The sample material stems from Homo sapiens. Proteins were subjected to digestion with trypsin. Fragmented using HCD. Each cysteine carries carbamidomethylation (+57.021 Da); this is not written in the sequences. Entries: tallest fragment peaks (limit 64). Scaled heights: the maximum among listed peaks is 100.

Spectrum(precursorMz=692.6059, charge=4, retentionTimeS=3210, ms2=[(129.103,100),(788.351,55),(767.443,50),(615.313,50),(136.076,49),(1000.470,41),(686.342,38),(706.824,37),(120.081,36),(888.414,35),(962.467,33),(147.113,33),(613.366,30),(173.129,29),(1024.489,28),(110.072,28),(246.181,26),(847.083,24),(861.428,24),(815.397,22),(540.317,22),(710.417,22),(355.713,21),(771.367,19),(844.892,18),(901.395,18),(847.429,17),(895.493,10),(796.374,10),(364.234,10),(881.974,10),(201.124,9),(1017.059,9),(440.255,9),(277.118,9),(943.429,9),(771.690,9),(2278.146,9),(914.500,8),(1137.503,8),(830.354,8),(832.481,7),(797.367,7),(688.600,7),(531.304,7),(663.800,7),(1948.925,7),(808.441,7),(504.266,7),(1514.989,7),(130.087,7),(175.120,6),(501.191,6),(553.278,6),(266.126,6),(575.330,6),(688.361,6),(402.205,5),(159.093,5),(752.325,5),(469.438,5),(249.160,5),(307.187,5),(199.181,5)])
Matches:
#1 TKLLHQTGLSLYSTSHGFYEEEVK - 0.99
Chemical formula: C125H191N31O40
Monoisotopic mass: 2766.3865 Da
Precursor error: +2.9 ppm
Share of listed intensity explained: 48%
Cleavages seen: 12 of 23
Protein match: Ethylmalonyl-CoA decarboxylase (ECHDC1, Q9NTX5)
Location: 21-44
Observed mass: 2766.394 Da
Order not shown by the fragments: T1-L4, H5-G8, S13-H16, Y19-E20
Interpreted peaks: 147.113 is y1, 246.181 is y2, 504.266 is y4, 796.374 is y6, 943.429 is y7, 1000.470 is y8, 706.824 is y12²⁺, 788.351 is y13²⁺, 844.892 is y14²⁺, 888.414 is y15²⁺, 771.367 is y20³⁺, 440.255 is b8²⁺, 540.317 is b10²⁺, 129.103 is y1-H2O, 130.087 is y1-NH3, 531.304 is b10-H2O²⁺, 364.234 is internal-LLH, 110.072 is immonium H, 120.081 is immonium F, 136.076 is immonium Y